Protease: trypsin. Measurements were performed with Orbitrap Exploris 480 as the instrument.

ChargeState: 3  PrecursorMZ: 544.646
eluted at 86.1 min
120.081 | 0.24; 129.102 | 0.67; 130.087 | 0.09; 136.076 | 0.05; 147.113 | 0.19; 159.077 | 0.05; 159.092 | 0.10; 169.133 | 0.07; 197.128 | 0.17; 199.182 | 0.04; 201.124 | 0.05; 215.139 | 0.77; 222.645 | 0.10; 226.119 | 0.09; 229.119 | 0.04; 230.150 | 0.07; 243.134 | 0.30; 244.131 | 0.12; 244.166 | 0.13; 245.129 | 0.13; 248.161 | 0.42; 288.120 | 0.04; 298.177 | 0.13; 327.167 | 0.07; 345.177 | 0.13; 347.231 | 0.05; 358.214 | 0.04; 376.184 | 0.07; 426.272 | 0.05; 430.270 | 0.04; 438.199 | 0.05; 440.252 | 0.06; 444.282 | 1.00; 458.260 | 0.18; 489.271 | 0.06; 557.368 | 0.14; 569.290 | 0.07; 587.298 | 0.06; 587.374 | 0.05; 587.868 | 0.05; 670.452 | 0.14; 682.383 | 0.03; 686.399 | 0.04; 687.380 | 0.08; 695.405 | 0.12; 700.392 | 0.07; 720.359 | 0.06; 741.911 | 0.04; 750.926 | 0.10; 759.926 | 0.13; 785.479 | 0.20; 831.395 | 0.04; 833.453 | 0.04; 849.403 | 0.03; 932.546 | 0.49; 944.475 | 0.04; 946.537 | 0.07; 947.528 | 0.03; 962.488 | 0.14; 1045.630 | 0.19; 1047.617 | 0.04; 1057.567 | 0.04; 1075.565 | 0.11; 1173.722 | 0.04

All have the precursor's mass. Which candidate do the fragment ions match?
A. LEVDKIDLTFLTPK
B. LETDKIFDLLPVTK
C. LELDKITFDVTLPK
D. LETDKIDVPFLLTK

The answer is B.

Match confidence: 99%
Peak annotations:
147.113	y1
248.161	y2
347.231	y3
444.282	y4
222.645	y4++
557.368	y5
670.452	y6
785.479	y7
932.546	y8
1045.630	y9
1173.722	y10
587.374	y10++
695.405	y12++
759.926	y13++
243.134	b2
587.298	b5
700.392	b6
962.488	b8
1075.565	b9
129.102	y1-H2O
130.087	y1-NH3
230.150	y2-H2O
426.272	y4-H2O
458.260	y8-NH3++
686.399	y12-H2O++
750.926	y13-H2O++
569.290	b5-H2O
682.383	b6-H2O
944.475	b8-H2O
1057.567	b9-H2O
215.139	a2
169.133	internal-PV-CO
197.128	internal-PV
201.124	internal-VT
229.119	internal-DL
244.131	internal-DK
298.177	internal-PVT
327.167	internal-TDK-H2O
345.177	internal-TDK
376.184	internal-IFD
489.271	internal-IFDL
120.081	Imm-F